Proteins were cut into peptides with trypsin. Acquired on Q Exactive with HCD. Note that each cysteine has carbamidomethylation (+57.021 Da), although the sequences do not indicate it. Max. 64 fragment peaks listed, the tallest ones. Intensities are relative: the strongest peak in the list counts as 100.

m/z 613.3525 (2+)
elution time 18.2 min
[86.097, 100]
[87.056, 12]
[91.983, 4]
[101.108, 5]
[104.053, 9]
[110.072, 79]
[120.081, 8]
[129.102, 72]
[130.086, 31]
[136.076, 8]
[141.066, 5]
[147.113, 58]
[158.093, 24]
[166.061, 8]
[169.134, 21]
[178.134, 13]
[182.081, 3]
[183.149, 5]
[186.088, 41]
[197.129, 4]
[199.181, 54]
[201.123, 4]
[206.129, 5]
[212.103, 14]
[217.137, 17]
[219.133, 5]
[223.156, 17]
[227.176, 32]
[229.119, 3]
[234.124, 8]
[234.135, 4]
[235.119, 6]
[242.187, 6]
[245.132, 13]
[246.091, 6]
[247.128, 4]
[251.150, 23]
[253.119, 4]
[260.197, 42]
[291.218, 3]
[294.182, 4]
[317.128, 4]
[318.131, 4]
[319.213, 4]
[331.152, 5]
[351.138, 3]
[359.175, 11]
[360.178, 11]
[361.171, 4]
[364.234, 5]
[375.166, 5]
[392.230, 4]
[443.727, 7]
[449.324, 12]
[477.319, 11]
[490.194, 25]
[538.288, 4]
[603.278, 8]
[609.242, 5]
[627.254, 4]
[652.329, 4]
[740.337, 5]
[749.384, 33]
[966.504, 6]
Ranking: {"LILHPNYDIK": 0.99}
Chemical formula: C58H92N14O15
Matched intensity: 71%
Cleavages seen: 7 of 9
Observed mass: 1224.690 Da
Labelled peaks: 86.097: imm L/I; 110.072: imm H; 129.102: y1-H2O; 147.113: y1; 199.181: a2; 260.197: y2; 749.384: y6; 227.176: b2; 130.086: y1-NH3; 490.194: internal-PNYD; 251.150: internal-LH; 223.156: internal-LH-CO; 212.103: internal-PN; 87.056: imm N; 449.324: a4; 477.319: b4; 136.076: imm Y; 603.278: internal-PNYDI; 443.727: y7 2+; 235.119: internal-HP; 242.187: y2-H2O; 966.504: b8; 364.234: internal-ILH; 101.108: imm K; 375.166: internal-PNY; 652.329: y5; 538.288: y4; 201.123: internal-DI-CO; 229.119: internal-DI